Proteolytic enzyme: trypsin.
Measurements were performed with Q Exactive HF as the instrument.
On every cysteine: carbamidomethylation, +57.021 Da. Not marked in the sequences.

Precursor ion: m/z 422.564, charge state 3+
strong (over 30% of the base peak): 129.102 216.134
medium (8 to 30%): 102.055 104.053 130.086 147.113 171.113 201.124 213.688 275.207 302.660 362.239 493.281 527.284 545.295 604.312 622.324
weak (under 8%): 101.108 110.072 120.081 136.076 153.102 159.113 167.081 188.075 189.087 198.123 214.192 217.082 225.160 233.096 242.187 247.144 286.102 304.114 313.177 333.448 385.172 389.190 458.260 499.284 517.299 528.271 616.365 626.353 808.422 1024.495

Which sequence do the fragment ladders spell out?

The uncharged mass of the precursor at m/z 422.564 (3+) is 1264.670 Da.

Here is the y series, read from the C-terminus and starting from water plus a proton (19.018):
y1 147.113: +128.095 = K
y2 275.207: +128.094 = K
y3 362.239: +87.032 = S
y4 493.281: +131.042 = M
y5 622.324: +129.043 = E
y 808.422: +186.098 = a gap that could be W, or S + V
y 1024.495: +216.073 = a gap that could be D + T, or E + S
End of the y ladder to MH+: 241.18 = a gap that could be K + L/I

b series, reading in from the N-terminus, initial value a proton (1.007):
b2 242.187: +241.180 = a gap that could be K + L/I
b4 458.260: +216.073 = a gap that could be D + T, or E + S
b5 545.295: +87.035 = S

Given the precursor mass, the b ion at 545.295 and the y ion at 622.324 break bonds that are 99.07 apart: V

Putting the steps together: <241.180><216.073>SVEMSKK. This is not a full sequence.

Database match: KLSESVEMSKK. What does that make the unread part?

241.180 Da is KL, whose residues add up to 241.179.
216.073 Da is SE, whose residues add up to 216.075.
Whole peptide: calculated 1264.670 Da, measured 1264.670.

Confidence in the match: secure
Assignments: a1 at 101.11, immonium E at 102.06, immonium M at 104.05, y1-H2O at 129.10, y1-NH3 at 130.09, y1 at 147.11, int. SE-CO at 189.09, int. SK-H2O at 198.12, int. LS at 201.12, a2 at 214.19, int. SK at 216.13, int. SE at 217.08, b2-NH3 at 225.16, b2 at 242.19, y4^2 at 247.14, y2 at 275.21, int. SES-H2O at 286.10, y5-H2O^2 at 302.66, int. SES at 304.11, y3 at 362.24, b4 at 458.26, y4 at 493.28, a5 at 517.30, b5-H2O at 527.28, b5-NH3 at 528.27, b5 at 545.30, y5-H2O at 604.31, y5 at 622.32, b6-H2O at 626.35, y7 at 808.42, y9 at 1024.50